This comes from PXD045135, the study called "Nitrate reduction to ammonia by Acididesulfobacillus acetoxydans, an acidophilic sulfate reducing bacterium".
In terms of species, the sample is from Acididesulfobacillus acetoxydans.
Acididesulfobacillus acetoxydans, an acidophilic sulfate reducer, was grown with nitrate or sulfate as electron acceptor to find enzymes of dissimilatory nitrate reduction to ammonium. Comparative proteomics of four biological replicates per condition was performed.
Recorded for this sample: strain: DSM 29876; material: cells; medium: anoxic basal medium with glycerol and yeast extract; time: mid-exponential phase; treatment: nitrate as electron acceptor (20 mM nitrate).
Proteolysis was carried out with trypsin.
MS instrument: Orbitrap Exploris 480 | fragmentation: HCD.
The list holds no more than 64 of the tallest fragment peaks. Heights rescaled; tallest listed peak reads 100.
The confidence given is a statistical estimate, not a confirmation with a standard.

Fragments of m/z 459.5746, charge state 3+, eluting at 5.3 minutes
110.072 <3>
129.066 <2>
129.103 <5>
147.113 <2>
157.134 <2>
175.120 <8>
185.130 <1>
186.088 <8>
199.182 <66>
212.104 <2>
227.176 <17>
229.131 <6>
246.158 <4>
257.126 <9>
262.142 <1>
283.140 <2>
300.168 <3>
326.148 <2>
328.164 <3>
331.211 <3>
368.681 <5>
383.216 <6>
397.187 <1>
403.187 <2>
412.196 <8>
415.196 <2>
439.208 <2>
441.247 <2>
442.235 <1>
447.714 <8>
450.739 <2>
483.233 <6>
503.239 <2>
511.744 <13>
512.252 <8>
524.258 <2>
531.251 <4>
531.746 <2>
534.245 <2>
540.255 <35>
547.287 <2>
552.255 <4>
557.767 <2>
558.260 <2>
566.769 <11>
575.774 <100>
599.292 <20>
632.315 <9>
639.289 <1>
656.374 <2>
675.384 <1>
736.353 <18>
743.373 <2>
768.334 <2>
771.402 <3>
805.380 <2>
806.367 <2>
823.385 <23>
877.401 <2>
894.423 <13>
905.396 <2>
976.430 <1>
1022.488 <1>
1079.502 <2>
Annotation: 110.072 -> imm. H, 129.066 -> int AG, 157.134 -> int IA-CO, 175.120 -> y1, 185.130 -> int IA, 186.088 -> int AGG, 199.182 -> a2, 227.176 -> b2, 229.131 -> y2-NH3, 246.158 -> y2, 257.126 -> int AGGA, 368.681 -> y6²⁺, 383.216 -> y3, 403.187 -> y7-H2O²⁺, 412.196 -> y7²⁺, 447.714 -> y8²⁺, 483.233 -> y9²⁺, 511.744 -> y10²⁺, 531.251 -> y11-H2O²⁺, 531.746 -> y11-NH3²⁺, 540.255 -> y11²⁺, 566.769 -> y12-H2O²⁺, 575.774 -> y12²⁺, 599.292 -> y5, 632.315 -> y13²⁺, 736.353 -> y6, 805.380 -> y7-H2O, 823.385 -> y7, 877.401 -> y8-NH3, 894.423 -> y8, 1022.488 -> y10, 1079.502 -> y11
Peptide call: LIAGGAASHSEHAR (secure, 99%)
Modified residues: none | Elemental formula: C57H93N21O19 | Calculated monoisotopic mass: 1375.6957 Da | Precursor mass error: +4.6 ppm | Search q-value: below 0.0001 | Source protein: Carbon monoxide dehydrogenase (DEACI_1305, A0A8S0WZ83) | Protein positions: 105-118 | Residues the ladder does not order: S10-E11